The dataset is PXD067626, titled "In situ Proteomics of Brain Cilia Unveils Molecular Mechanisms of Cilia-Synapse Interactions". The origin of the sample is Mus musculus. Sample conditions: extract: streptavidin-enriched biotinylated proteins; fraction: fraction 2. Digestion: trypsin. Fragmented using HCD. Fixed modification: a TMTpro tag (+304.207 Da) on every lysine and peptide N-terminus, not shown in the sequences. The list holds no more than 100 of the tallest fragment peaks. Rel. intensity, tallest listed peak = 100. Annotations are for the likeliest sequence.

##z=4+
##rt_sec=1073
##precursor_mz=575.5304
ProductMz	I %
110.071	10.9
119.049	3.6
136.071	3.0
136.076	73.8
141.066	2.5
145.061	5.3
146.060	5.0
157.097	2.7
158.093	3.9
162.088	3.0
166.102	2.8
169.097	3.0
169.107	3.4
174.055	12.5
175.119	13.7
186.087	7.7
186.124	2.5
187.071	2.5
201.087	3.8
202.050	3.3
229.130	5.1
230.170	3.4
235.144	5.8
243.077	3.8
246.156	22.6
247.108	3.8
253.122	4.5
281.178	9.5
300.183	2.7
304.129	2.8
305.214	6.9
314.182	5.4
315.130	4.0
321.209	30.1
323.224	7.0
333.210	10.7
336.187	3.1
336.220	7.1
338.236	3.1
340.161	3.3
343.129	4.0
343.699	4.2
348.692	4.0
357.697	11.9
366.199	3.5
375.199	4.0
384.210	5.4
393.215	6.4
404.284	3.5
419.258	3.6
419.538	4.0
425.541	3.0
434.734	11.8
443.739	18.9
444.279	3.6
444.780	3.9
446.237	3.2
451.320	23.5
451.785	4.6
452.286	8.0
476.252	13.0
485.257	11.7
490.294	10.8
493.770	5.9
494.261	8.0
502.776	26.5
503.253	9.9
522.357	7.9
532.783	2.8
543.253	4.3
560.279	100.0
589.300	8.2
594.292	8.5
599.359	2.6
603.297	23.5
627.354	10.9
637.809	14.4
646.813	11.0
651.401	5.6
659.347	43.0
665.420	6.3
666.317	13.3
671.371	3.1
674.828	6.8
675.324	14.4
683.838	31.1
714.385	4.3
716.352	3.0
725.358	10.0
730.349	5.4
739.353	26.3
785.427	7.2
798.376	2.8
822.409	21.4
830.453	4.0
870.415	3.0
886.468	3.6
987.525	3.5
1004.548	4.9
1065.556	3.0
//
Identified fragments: y1 (175.119) | y2 (246.156) | y3 (375.199) | y4 (446.237) | y5 (503.253) | y6 (560.279) | y7 (659.347) | y8 (822.409) | b1 (419.258) | b2 (490.294) | b3 (627.354) | b3++ (314.182) | b4 (714.385) | b4++ (357.697) | b5 (785.427) | b5++ (393.215) | b6 (886.468) | b6++ (443.739) | b7 (987.525) | b7++ (494.261) | b8++ (603.297) | b9++ (646.813) | b10++ (675.324) | b11++ (739.353) | b13++ (870.415) | y1-NH3 (158.093) | y2-NH3 (229.130) | y6-NH3 (543.253) | b4-H2O++ (348.692) | b5-H2O++ (384.210) | b6-H2O++ (434.734) | b7-H2O++ (485.257) | b8-H2O++ (594.292) | b9-H2O++ (637.809) | b10-H2O++ (666.317) | b11-H2O++ (730.349) | a3 (599.359) | internal SG (145.061) | internal VG (157.097) | internal GQ (186.087) | internal AE (201.087) | internal GGAE (315.130) | Imm-H (110.071) | Imm-Y (136.076) | intact tag (305.214)
Proposed sequence: NAHSATTW(diox)SGQYVGGAEAR
Probability: 90%
PTMs: dioxidation on W8
Formula: C91[13C]7H148N28[15N]2O34
Calculated mass: 2298.0950 Da
Precursor mass error: -1.1 ppm
Bond coverage: 18 of 18
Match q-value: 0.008
Order not shown by the fragments: none